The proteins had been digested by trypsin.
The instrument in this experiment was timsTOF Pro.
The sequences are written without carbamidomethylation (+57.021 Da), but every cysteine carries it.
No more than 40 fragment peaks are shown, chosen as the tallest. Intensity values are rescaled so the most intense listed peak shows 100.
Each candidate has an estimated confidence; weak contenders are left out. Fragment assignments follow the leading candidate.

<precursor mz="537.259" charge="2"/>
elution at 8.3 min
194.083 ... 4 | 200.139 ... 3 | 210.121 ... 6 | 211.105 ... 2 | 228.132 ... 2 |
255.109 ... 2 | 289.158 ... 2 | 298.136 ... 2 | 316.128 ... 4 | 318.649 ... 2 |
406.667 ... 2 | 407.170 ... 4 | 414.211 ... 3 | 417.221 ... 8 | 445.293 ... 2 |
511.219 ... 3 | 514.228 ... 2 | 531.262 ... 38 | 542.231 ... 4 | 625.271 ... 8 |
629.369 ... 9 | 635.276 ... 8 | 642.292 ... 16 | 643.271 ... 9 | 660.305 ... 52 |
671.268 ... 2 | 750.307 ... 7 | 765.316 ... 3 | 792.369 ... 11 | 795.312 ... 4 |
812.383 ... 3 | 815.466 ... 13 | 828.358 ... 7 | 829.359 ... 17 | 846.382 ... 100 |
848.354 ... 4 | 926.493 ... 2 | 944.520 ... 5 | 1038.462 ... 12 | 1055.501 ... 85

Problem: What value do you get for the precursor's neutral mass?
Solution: That works out to 1072.503 Da: (m/z − 1.00728) × 2.

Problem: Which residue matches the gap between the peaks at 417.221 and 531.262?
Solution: The step is 114.041; asparagine (N) has residue mass 114.043 and matches it.

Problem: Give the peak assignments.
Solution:
- y2 +NR, 289.158
- y3 +Q, 417.221
- y4 +N, 531.262
- y5 +E, 660.305
- y6 +W, 846.382
- b2 +QV, 228.132
- b3 +W, 414.211
- y4-17, 514.228
- y5-18, 642.292
- y5-17, 643.271
- y6-17, 829.359
- b2-18, 210.121
- b2-17, 211.105
- a2, 200.139
- WE internal, 316.128

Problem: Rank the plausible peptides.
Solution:
1. QVWENQNR: 0.99

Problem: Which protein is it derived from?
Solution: TATA-box-binding protein (SPT15, P13393), residues 24 to 31.